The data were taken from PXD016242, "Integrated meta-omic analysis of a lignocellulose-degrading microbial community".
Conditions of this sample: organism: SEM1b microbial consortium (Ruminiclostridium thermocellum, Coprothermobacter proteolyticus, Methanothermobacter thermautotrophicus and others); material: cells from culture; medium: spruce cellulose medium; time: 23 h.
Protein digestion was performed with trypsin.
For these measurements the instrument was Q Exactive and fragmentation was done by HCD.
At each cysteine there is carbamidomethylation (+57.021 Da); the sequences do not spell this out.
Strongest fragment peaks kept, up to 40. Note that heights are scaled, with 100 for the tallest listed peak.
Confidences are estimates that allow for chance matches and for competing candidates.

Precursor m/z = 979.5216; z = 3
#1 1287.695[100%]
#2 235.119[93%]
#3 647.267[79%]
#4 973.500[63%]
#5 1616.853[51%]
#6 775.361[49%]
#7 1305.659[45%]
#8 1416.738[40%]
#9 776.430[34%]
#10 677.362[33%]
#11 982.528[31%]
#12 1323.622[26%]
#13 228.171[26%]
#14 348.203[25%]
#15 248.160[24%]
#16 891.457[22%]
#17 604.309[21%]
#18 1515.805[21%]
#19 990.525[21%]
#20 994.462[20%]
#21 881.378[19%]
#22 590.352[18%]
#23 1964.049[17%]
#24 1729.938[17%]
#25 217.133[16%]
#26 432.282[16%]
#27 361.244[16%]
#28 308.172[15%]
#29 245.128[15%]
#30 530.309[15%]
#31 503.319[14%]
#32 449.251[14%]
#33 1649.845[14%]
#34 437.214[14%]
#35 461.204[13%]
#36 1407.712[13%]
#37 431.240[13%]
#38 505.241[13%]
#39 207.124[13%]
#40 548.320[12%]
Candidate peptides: {"VVKPFTDAN[Deamidated]PHITVEPTVVDWSAALTK": "good, 90%"}
Molecular formula: C135H210N32O41
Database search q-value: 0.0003
Protein match: Extracellular solute-binding protein family 1 (Cthe_1020, A3DE73)
Organism: Acetivibrio thermocellus
Neutral mass: 2935.543 Da
Peak labels: 207.12 internal PH-CO, 217.13 internal PF-CO, 228.17 internal VK, 235.12 internal PH, 245.13 internal PF, 248.16 y2, 348.20 internal PHI, 361.24 y3, 432.28 y4, 449.25 internal PHIT, 461.20 internal PFTD, 503.32 y5, 548.32 internal PHITV, 590.35 y6, 604.31 b11^2, 647.27 internal PFTDAN[Deamidated], 677.36 internal PHITVE, 776.43 y7, 891.46 y8, 973.50 b9, 982.53 y18^2, 990.53 y9, 1287.70 y12, 1305.66 y24^2, 1416.74 y13, 1515.81 y14, 1616.85 y15, 1649.85 b15, 1729.94 y16, 1964.05 y18